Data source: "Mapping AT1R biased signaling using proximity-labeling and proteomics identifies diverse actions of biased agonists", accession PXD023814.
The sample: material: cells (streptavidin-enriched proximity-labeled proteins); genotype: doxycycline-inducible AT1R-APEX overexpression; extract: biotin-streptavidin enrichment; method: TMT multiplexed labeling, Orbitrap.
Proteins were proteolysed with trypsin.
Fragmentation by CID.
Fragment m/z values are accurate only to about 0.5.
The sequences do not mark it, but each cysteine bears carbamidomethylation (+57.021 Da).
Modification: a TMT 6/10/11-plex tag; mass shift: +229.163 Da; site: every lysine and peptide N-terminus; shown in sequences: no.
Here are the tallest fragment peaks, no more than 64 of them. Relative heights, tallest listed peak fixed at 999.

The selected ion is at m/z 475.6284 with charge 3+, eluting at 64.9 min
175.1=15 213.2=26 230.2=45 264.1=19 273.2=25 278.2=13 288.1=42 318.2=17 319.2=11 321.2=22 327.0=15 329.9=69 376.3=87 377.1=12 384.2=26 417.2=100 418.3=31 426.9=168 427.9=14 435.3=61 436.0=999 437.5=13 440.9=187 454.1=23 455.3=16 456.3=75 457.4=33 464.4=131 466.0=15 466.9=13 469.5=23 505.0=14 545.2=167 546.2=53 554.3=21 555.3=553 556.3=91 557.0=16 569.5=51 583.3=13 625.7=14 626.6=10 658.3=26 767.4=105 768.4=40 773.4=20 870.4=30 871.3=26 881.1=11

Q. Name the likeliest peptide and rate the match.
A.
  LLVPDIQEIR | secure, 99%

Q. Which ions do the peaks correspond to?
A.
- y4²⁺, 273.2
- y2, 288.1
- y5²⁺, 329.9
- b5²⁺, 384.2
- y3, 417.2
- y3 13C, 418.3
- y7-H2O²⁺, 426.9
- y7²⁺, 436.0
- b6²⁺, 440.9
- b2, 456.3
- y4, 545.2
- y4 13C, 546.2
- b3, 555.3
- b3 13C, 556.3
- y5, 658.3
- b5, 767.4
- b5 13C, 768.4
- y7, 870.4